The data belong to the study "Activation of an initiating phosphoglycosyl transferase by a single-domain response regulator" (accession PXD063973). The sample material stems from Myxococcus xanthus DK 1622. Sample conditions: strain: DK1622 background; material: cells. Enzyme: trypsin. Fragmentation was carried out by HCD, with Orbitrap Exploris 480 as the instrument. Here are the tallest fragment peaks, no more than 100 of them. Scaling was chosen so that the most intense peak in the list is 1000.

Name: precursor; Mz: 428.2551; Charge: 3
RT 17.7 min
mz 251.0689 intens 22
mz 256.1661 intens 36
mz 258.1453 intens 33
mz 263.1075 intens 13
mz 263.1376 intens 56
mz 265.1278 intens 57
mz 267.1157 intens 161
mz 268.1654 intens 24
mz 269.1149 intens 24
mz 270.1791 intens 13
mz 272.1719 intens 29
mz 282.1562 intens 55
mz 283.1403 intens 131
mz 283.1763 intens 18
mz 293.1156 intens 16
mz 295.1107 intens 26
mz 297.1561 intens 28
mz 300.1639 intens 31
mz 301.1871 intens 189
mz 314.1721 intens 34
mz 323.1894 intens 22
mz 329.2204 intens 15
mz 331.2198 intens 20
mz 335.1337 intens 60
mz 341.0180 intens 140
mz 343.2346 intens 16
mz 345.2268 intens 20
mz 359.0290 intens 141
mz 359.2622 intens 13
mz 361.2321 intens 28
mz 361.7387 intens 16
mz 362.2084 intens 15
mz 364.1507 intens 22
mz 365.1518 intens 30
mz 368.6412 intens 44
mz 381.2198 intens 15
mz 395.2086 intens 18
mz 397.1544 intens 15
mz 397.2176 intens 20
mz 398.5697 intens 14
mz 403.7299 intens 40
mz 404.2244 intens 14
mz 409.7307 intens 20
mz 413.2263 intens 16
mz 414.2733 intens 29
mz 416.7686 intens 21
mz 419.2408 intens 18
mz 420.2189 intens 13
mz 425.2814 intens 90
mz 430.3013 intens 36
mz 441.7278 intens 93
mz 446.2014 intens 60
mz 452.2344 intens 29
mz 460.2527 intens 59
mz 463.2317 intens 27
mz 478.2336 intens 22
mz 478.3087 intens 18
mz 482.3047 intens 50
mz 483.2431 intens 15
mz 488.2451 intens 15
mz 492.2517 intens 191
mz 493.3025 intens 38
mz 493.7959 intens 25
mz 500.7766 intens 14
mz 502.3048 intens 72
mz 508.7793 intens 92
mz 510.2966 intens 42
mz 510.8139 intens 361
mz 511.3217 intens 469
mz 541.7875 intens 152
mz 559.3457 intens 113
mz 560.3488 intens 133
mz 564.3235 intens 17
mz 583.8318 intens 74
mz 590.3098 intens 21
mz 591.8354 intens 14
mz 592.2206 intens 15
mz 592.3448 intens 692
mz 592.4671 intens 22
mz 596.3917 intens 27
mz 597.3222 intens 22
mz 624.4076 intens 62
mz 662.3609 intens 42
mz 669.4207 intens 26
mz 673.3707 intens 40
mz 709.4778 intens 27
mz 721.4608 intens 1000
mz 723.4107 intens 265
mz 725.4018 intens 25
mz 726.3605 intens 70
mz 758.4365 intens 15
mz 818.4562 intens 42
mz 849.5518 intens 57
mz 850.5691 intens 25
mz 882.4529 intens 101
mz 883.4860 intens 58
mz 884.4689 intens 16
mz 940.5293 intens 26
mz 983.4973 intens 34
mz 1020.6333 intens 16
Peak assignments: y3 (301.1871), y4 (414.2733), y5 (511.3217), y5^2 (256.1661), y6 (624.4076), y7 (721.4608), y7^2 (361.2321), y8 (849.5518), y8^2 (425.2814), y9^2 (482.3047), y10 (1020.6333), y10^2 (510.8139), y11^2 (592.3448), b2 (263.1376), y3-H2O (283.1763), y8-NH3^2 (416.7686), y10-NH3^2 (502.3048), y11-NH3^2 (583.8318), internal PIG (268.1654), internal GNK (300.1639), internal YGN (335.1337), internal GNKP (397.2176), internal YGNK (463.2317)
Match: VYGNKPLPIGPK (0.99)
Modified residues: none
Monoisotopic mass: 1281.7445 Da
Matched intensity: 50%
Cleavages seen: 9 of 11
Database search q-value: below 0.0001
Organism: Myxococcus xanthus
Observed mass: 1281.743 Da
Order not fixed by the main ion series: G10-K12
Likely interfering peptide: TVVTGVEM(ox)FRK (3+), giving y4 (597.3222), y5 (726.3605), y7 (882.4529), y8 (983.4973)